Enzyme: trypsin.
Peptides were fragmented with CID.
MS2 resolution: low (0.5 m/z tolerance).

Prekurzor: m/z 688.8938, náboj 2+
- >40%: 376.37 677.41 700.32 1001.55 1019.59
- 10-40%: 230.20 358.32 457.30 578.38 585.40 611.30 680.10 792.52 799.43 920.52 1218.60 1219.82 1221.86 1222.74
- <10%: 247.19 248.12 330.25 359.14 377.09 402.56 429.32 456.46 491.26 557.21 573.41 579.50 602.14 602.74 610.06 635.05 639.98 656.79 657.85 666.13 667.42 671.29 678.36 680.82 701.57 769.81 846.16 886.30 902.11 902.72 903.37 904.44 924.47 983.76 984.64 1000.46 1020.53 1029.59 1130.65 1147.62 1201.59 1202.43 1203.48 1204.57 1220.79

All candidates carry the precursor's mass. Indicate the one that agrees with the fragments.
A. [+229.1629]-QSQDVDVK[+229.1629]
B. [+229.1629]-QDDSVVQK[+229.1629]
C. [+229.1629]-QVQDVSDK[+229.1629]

Answer: C
Matched b and y ions: 7 for A, 5 for B and 14 for C.

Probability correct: 0.99
Ion assignments: a1 = 330.25 | b1 or y1-H2O = 358.32 | y1 = 376.37 | a2 = 429.32 | b2 = 457.30 | y2 = 491.26 | y3 = 578.38 | y3 13C = 579.50 | b3 = 585.40 | y4 = 677.41 | y4 13C = 678.36 | precursor-H2O++ = 680.10 | b4 = 700.32 | y5 = 792.52 | b5 = 799.43 | y6 = 920.52 | b7-NH3 = 984.64 | b7 = 1001.55 | y7 = 1019.59 | y7 13C = 1020.53